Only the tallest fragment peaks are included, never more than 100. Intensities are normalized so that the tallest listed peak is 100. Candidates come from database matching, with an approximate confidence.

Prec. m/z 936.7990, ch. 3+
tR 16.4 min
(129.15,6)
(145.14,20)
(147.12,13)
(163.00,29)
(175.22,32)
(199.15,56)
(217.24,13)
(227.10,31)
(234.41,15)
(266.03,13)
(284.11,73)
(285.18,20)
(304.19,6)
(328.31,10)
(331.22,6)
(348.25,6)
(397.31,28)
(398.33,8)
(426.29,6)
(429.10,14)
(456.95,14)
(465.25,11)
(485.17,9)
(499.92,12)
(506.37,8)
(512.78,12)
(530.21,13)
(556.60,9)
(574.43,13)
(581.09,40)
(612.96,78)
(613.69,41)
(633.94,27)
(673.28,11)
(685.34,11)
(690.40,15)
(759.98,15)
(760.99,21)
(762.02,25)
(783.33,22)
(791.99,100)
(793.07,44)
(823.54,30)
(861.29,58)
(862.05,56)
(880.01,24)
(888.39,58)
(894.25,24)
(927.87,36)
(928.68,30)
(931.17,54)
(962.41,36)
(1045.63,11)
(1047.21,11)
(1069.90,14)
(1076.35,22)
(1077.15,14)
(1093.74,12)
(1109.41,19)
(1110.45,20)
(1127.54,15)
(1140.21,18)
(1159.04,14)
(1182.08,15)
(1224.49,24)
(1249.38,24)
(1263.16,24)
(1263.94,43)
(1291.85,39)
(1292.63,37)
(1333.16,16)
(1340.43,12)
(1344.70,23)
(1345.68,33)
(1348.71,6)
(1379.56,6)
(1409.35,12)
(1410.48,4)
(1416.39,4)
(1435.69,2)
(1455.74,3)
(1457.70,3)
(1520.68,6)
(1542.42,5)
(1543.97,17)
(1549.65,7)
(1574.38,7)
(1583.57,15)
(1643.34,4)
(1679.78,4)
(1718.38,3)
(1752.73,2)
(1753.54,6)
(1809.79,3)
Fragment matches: 147.12 = y1; 284.11 = y2; 397.31 = y3; 962.41 = y15^2; 1076.35 = y17^2; 1140.21 = y18^2; 1291.85 = y21^2; 227.10 = b2; 328.31 = b3; 530.21 = b5; 574.43 = b10^2; 429.10 = b11^3; 1679.78 = b14; 1069.90 = b18^2; 1263.16 = b21^2; 888.39 = b22^3; 129.15 = y1-H2O; 199.15 = a2; 633.94 = y10^2 or b11-H2O^2; 931.17 = precursor-H2O^3; 398.33 = y3 iso1
Likeliest peptide: LITSDKVENFHEEHEKNSHHIHK (high)
Mods: none; Theoretical neutral mass: 2807.3739 Da; Precursor mass error: +0.4 ppm; Share of listed intensity explained: 29%; Bond coverage: 12 of 22; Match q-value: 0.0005; Organism: Homo sapiens; Measured neutral mass: 2807.375 Da; Order taken from the database: S4-D5, V7-E8, N9-F10, E12-H14, E15-S18

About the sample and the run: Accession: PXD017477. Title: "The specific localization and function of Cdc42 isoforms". Organism of origin: Homo sapiens. Recorded for this sample: strain: HEK; material: cell lysate; extract: GFP-Trap immunoprecipitation, on-bead trypsin/LysC digest; time: 2 days after transfection. Cleaved with trypsin. Instrument: Orbitrap Fusion; fragmentation: HCD. Low-resolution MS/MS; allow 0.5 m/z on fragment masses.